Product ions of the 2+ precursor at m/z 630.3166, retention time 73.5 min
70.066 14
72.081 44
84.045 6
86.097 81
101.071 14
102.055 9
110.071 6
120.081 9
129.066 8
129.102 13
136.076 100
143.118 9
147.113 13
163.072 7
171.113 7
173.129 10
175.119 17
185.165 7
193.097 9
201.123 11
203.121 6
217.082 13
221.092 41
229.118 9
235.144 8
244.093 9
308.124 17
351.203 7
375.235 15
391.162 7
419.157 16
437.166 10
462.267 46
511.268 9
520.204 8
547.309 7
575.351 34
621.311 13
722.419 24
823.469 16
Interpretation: YGSETFISSIR
Reliability: 99%
Mods: none
Explained intensity: 72%
Bonds covered: 8 of 10
Protein match: Imidazole glycerol phosphate synthase hisHF (CNAG_00743, J9VFK1)
Measured neutral mass: 1258.619 Da
Residues the ladder does not order: Y1-G2, S9-I10
Fragment assignments: immonium E-H2O = 84.045 | immonium L/I = 86.097 | immonium E = 102.055 | immonium F = 120.081 | immonium Y = 136.076 | int IS-CO = 173.129 | y1 = 175.119 | a2 = 193.097 | int IS = 201.123 | int SE = 217.082 | b2 = 221.092 | b3 = 308.124 | y3 = 375.235 | b4-H2O = 419.157 | b4 = 437.166 | y4 = 462.267 | y9-H2O^2 = 511.268 | b5-H2O = 520.204 | y5 = 575.351 | p-H2O^2 = 621.311 | y6 = 722.419 | y7 = 823.469

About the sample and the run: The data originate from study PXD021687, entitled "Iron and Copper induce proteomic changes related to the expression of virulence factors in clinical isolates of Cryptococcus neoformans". The sample was taken from Cryptococcus neoformans VNI. Sample conditions: strain: clinical isolate 2807 (VNI); material: cytoplasmic protein extract of yeast cells; medium: minimal medium. For digestion, trypsin was used. Which instrument? Q Exactive HF.